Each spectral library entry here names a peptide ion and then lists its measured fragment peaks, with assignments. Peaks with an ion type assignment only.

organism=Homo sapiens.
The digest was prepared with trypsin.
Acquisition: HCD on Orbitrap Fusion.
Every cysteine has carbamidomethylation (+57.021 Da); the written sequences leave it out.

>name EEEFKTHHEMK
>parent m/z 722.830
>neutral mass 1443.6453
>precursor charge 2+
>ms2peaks
129.101  35 = y1-H2O
231.096  27 = a2
241.082  24 = b2-H2O
259.092  20 = b2
267.110  16 = int. HE
278.154  22 = y2
370.125  16 = b3-H2O
388.135  21 = b3
389.184  16 = y3-H2O
407.195  16 = y3
510.728  18 = b8-H2O(2+)
544.255  30 = y4
575.247  25 = b9-H2O(2+)
584.254  28 = b9(2+)
584.779  19 = y9-H2O(2+)
593.786  16 = y9(2+)
649.782  25 = b10(2+)
658.306  16 = y10(2+)
681.318  27 = y5
713.819  100 = parent-H2O(2+)
782.363  56 = y6
910.460  38 = y7
1057.529  21 = y8
1149.513  18 = b9-H2O
ID confidence: 0.99

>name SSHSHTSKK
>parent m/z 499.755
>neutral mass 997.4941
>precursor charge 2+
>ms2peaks
129.102  75 = y1-H2O
130.086  35 = y1-NH3
147.112  44 = y1
175.071  11 = b2
225.097  19 = int. SH
294.119  19 = b3-H2O
312.128  12 = b3
399.162  16 = b4
403.718  30 = y7-H2O(2+)
412.724  75 = y7(2+)
426.702  20 = b8(2+)
456.236  31 = y8(2+)
490.750  76 = parent-H2O(2+)
536.222  16 = b5
600.347  36 = y5
669.363  20 = y6-H2O
687.379  100 = y6
706.291  25 = b7-H2O
824.441  23 = y7
834.386  15 = b8-H2O
852.391  33 = b8
ID confidence: 0.99

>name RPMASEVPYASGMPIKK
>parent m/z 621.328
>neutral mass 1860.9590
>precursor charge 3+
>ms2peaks
129.102  14 = y1-H2O
136.075  15 = imm(Y)
147.113  6 = y1
233.128  22 = int. PY-CO
261.122  13 = int. PY
275.207  7 = y2
339.238  9 = int. PIK
485.344  17 = y4
546.297  23 = y10(2+)
644.318  9 = a6
672.314  100 = b6
743.386  29 = a7
753.361  8 = b7-H2O
760.433  29 = y7
771.381  90 = b7
831.473  42 = y8
994.541  17 = y9
1031.505  10 = b9
1091.588  26 = y10
ID confidence: 0.99